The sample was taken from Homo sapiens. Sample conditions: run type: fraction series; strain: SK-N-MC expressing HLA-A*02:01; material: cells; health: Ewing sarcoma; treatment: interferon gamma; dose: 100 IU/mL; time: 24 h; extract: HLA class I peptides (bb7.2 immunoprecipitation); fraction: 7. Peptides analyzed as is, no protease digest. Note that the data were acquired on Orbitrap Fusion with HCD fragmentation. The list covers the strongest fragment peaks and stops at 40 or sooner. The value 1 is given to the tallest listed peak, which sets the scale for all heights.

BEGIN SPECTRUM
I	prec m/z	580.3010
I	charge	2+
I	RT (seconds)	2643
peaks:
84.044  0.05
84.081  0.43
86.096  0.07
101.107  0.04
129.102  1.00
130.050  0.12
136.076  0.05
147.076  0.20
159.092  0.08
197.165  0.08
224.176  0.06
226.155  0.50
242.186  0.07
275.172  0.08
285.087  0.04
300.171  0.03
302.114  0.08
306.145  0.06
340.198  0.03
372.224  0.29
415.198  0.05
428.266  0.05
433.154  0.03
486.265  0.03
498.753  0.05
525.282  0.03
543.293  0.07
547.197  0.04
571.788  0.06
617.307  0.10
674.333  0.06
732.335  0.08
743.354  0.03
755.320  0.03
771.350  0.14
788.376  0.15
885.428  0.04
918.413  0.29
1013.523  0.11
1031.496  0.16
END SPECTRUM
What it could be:
#1 KLWDMNPKQ, 99%
Mods: none; Molecular formula: C52H82N14O14S; Calculated monoisotopic mass: 1158.5856 Da; Intensity explained: 74%; Bond coverage: 8 of 8; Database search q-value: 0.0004; Protein match: E3 ubiquitin-protein ligase TTC3 (TTC3, P53804); Residues whose order the peaks leave open: none
Fragment matches: 147.076 y1+, 275.172 y2+, 372.224 y3+, 486.265 y4+, 617.307 y5+, 732.335 y6+, 918.413 y7+, 1031.496 y8+, 242.186 b2+, 428.266 b3+, 543.293 b4+, 674.333 b5+, 788.376 b6+, 885.428 b7+, 1013.523 b8+, 130.050 y1-NH3+, 224.176 b2-H2O+, 525.282 b4-H2O+, 771.350 b6-NH3+, 498.753 b8-NH3++, 101.107 a1+, 571.788 precursor-NH3++, 226.155 int PK, 300.171 int LW, 302.114 int WD, 340.198 int NPK, 415.198 int LWD, 433.154 int WDM, 547.197 int WDMN, 84.044 Q-NH3 immonium, 84.081 K-NH3 immonium, 86.096 L/I immonium, 159.092 W immonium